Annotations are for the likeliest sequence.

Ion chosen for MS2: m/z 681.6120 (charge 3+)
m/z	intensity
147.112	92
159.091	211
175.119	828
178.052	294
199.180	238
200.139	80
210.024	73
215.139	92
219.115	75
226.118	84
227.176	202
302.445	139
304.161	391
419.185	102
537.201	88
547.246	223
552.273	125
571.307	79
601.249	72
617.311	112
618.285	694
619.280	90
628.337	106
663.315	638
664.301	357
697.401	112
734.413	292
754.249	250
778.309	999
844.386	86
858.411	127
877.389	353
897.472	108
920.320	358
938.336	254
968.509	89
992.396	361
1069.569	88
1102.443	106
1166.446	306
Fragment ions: y1 (175.12); y2 (304.16); y3 (419.19); y4 (547.25); y5 (618.29); y6 (778.31); y7 (877.39); y8 (992.40); b4 (537.20); b6 (754.25); b8 (938.34); b10 (1166.45); y5-NH3 (601.25); b8-H2O (920.32); b10-CH4SO (1102.44)
Assignment: M(ox)PYEC(cam)GPSLDVC(cam)AQDER - 99%
Modifications: oxidation on M1, carbamidomethylation on C5 and carbamidomethylation on C12
Molecular formula: C82H127N23O32S3
Monoisotopic mass: 2041.8180 Da
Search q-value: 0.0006
Protein's organism: Homo sapiens
Residues the ladder does not order: M1-E4, C5-G6, P7-S8

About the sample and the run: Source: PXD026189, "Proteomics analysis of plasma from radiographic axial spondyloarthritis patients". Species of origin: Homo sapiens. Experimental condition: material: depleted plasma; treatment: adalimumab; clinical group: axial spondyloarthritis, non-responder. Proteins were proteolysed with trypsin. Instrument for these spectra: Q Exactive HF.